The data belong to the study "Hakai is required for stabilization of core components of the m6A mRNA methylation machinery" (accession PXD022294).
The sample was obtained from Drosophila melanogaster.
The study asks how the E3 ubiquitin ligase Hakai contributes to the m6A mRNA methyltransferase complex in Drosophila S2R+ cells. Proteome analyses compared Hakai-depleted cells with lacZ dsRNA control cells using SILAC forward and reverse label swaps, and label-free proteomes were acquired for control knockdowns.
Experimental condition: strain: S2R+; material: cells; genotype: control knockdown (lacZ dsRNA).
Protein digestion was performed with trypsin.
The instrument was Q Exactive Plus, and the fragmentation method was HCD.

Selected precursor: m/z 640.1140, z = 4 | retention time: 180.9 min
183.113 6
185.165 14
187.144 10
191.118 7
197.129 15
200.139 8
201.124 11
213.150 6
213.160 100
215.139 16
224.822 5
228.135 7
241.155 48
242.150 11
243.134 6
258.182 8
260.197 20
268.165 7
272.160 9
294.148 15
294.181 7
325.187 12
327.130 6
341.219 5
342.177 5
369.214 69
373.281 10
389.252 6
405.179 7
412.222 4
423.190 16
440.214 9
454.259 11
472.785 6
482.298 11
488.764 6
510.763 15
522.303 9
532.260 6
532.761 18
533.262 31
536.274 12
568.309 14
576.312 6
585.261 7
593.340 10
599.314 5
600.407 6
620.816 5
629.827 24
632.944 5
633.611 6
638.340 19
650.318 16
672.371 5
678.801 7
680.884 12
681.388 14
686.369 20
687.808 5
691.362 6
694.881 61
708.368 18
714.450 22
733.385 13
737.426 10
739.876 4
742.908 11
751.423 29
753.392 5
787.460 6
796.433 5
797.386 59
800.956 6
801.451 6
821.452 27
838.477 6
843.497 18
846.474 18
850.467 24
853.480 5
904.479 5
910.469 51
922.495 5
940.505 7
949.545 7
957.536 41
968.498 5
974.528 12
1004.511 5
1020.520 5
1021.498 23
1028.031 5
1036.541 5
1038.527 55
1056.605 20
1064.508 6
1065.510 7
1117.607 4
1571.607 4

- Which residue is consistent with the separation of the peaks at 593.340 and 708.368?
  For a gap of 115.028, the match is aspartate (D), with residue mass 115.027.

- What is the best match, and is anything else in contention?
  TGILHADIKPDNILVNENNLILK, probability 0.98

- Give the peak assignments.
  187.144 → y3^2+
260.197 → y2
272.160 → b3
327.130 → PDN internal
341.219 → NIL internal
342.177 → NNL internal
373.281 → y3
440.214 → PDNI internal
522.303 → b5
593.340 → b6
600.407 → y5
629.827 → b12-17^2+
638.340 → b12^2+
686.369 → b13-17^2+
691.362 → b19^3+
694.881 → b13^2+
708.368 → b7
714.450 → y6
742.908 → b14-17^2+
751.423 → b14^2+
796.433 → y14-17^2+
800.956 → b15^2+
801.451 → b15^2+ isotope
821.452 → b8
843.497 → y7
922.495 → b17^2+
940.505 → y8-17
949.545 → b9
957.536 → y8
1028.031 → b19-17^2+
1036.541 → b19^2+
1056.605 → y9

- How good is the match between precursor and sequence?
  Taking 640.1142 as the calculated m/z, the error equals -0.3 ppm.

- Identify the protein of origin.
  Serine/threonine-protein kinase PRP4 homolog (Prp4k, X2JAG8), residues 714 to 736.

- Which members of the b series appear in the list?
  b3, b5, b6, b7, b8, b9, b12, b13, b14, b15, b17 and b19.

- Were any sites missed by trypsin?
  There are none.